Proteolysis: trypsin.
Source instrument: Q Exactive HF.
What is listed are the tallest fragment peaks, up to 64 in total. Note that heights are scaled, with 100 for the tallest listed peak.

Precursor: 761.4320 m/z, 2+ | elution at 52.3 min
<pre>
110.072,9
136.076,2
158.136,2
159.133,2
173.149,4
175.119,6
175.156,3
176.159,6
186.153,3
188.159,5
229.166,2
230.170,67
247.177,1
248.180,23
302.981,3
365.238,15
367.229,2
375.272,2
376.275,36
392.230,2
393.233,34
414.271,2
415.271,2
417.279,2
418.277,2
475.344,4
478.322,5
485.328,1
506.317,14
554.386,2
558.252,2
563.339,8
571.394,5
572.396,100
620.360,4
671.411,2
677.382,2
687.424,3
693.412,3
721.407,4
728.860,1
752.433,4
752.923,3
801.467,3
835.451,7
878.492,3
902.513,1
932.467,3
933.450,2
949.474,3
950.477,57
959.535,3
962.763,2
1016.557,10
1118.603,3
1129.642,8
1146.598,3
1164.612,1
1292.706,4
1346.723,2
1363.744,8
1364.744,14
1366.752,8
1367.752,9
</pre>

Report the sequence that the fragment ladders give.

With a charge of 2+, the precursor at m/z 761.4320 amounts to 1520.849 Da as a neutral molecule.

We read the y series from the C-terminus, starting from water plus a proton (19.018):
y1 376.275: +357.257 = K(+229.16)
y2 475.344: +99.069 = V
y3 572.396: +97.052 = P
y4 687.424: +115.028 = D
y5 801.467: +114.043 = N
y6 902.513: +101.046 = T
y7 959.535: +57.022 = G
y8 1016.557: +57.022 = G
y9 1129.642: +113.085 = L/I
MH+ exceeds the last y ion by 392.21, corresponding to Y with the terminal +229.16

We read the b series from the N-terminus, starting from a proton (1.007):
b1 393.233: +392.226 = Y with the terminal +229.16
b2 506.317: +113.084 = L/I
b3 563.339: +57.022 = G
b4 620.360: +57.021 = G
b5 721.407: +101.047 = T
b6 835.451: +114.044 = N
b7 950.477: +115.026 = D
b9 1146.598: +196.121 = possibly P + V
From the end of the b ladder to the whole peptide (MH+, less water): 357.25 = K(+229.16)

For the matched peptide, (+229.16)-YLGGTNDPVK(+229.16), the calculated mass is 1520.860 Da. Caveat: nothing in these steps tells L from I.

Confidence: confident, 99%
Annotated peaks: 136.076 imm Y, 230.170 whole tag, 365.238 a1, 376.275 y1, 392.230 y5-H2O++, 393.233 b1, 475.344 y2, 478.322 a2, 506.317 b2, 554.386 y3-H2O, 563.339 b3, 572.396 y3, 620.360 b4, 687.424 y4, 693.412 a5, 721.407 b5, 752.433 prec-H2O++, 752.923 prec-NH3++, 801.467 y5, 835.451 b6, 902.513 y6, 932.467 b7-H2O, 933.450 b7-NH3, 950.477 b7, 959.535 y7, 1016.557 y8, 1118.603 a9, 1129.642 y9, 1146.598 b9